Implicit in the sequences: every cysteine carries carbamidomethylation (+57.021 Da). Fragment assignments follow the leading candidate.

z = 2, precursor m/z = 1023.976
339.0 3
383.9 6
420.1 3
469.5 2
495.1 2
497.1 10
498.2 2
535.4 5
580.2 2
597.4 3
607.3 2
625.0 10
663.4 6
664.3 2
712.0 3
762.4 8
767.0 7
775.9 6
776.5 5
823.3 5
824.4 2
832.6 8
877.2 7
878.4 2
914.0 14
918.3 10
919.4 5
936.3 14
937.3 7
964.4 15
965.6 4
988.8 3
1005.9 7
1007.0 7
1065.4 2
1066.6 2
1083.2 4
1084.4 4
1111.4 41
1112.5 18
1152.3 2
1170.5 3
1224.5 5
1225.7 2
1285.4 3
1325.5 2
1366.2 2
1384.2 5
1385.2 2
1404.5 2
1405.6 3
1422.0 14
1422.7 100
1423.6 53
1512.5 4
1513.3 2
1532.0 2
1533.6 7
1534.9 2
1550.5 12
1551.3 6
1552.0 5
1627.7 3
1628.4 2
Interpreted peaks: 420.1 (y3 +NMR) | 762.4 (y6 +VQD) | 877.2 (y7 +D) | 964.4 (y8 +S) | 1111.4 (y9 +F) | 1224.5 (y10 +I) | 1325.5 (y11 +T) | 1422.7 (y12 +P) | 1550.5 (y13 +Q) | 775.9 (y13^2) | 832.6 (y14^2 +I) | 914.0 (y15^2 +Y) | 383.9 (b3 +GYY) | 497.1 (b4 +I) | 625.0 (b5 +Q) | 823.3 (b7 +PT) | 936.3 (b8 +I) | 1170.5 (b10 +FS) | 1285.4 (b11 +D) | 1512.5 (b13 +VQ) | 1627.7 (b14 +D) | 1404.5 (y12-H2O) | 1405.6 (y12-NH3) | 1533.6 (y13-NH3) | 607.3 (b5-H2O) | 918.3 (b8-H2O) | 1065.4 (b9-H2O) | 597.4 (a5) | 498.2 (b4 M+1) | 824.4 (b7 M+1) | 937.3 (b8 M+1) | 965.6 (y8 M+1) | 1112.5 (y9 M+1) | 1423.6 (y12 M+1) | 1513.3 (b13 M+1) | 1551.3 (y13 M+1)
Sequence: GYYIQPTIFSDVQDNMR, confident
PTMs: none | Calculated mass: 2045.9517 Da | Backbone bonds with an ion: 12 of 16 | Protein: Aldehyde dehydrogenase ALDH2b (Os06g0270900, A3BAJ7) | Protein positions: 426-442 | Organism: Oryza sativa | Order not fixed by the main ion series: G1-Y2, V12-Q13, N15-R17

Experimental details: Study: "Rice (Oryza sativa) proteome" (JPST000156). Sample from Oryza sativa. Sample conditions: material: undifferentiated cultured cells; extract: tryptic digest; fraction: IEF fraction 1. The protein sample was treated with trypsin for digestion. The instrument used was LTQ Orbitrap. MS2 resolution: low (0.5 m/z tolerance).